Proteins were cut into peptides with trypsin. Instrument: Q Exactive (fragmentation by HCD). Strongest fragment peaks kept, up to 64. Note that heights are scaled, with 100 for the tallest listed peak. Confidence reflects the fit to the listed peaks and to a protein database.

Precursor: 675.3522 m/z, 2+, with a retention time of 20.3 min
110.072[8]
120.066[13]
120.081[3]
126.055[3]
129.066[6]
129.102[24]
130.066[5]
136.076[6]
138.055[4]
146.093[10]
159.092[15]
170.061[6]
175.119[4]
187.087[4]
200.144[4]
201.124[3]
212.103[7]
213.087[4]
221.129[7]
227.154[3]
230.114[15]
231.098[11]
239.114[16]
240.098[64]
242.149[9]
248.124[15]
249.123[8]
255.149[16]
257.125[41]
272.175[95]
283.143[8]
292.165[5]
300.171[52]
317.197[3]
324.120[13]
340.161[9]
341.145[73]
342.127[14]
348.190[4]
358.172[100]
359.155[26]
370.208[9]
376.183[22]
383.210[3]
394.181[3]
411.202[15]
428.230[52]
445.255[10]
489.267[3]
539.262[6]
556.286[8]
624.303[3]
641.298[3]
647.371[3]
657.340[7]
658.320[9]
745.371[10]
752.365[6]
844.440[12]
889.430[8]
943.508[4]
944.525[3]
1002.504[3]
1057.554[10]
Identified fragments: 175.119: y1 | 624.303: y5 | 752.365: y6 | 889.430: y7 | 1002.504: y8 | 249.123: b2 | 348.190: b3 | 221.129: a2 | 110.072: Imm-H | 120.081: Imm-F | 136.076: Imm-Y
Peptide matches:
* TFVLHQQYGTR 90%
Modified residues: none
Elemental formula: C61H92N18O17
Calculated mass: 1348.6888 Da
Cleavages seen: 6 of 10
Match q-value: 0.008
Neutral mass: 1348.690 Da
Residues whose order the peaks leave open: T1-F2, Q7-T10